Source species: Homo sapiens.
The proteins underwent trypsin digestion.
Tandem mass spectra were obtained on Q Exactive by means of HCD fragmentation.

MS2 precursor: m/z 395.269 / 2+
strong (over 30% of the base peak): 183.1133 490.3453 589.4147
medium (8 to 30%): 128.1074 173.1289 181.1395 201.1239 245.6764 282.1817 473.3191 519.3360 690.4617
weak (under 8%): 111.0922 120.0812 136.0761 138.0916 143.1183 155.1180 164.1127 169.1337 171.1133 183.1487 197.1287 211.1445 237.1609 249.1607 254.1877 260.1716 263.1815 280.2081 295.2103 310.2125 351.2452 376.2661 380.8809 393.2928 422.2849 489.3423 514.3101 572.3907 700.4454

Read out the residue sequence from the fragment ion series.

From precursor m/z 395.269 and charge 2+, the neutral mass comes to 788.523 Da.

y series (read from the C-terminus; start 19.018, water plus a proton):
y1 181.1395: +162.1217 = R(+6.02)
y2 280.2081: +99.0686 = V
y3 393.2928: +113.0847 = L/I
y4 490.3453: +97.0525 = P
y5 589.4147: +99.0694 = V
y6 690.4617: +101.0470 = T
Step from the final y ion to the whole peptide (MH+): 99.07 = V

This spectrum was matched to VTVPLVR(+6), which has a computed mass of 788.522 Da. The steps do not tell L from I, so the letters chosen there are not shown by the ladders.

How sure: very high, 99%
Marked peaks:
490.3453 y4
589.4147 y5
183.1133 b2-18
690.4617 y6
173.1289 a2
245.6764 y4^2+
201.1239 b2
181.1395 y1
282.1817 b3-18
473.3191 y4-17
393.2928 y3
211.1445 internal PL
183.1487 internal PL-28
263.1815 y2-17
280.2081 y2
310.2125 internal VPL
237.1609 y4-17^2+
295.2103 y5^2+
164.1127 y1-17
572.3907 y5-17
376.2661 y3-17
197.1287 internal VP
169.1337 internal VP-28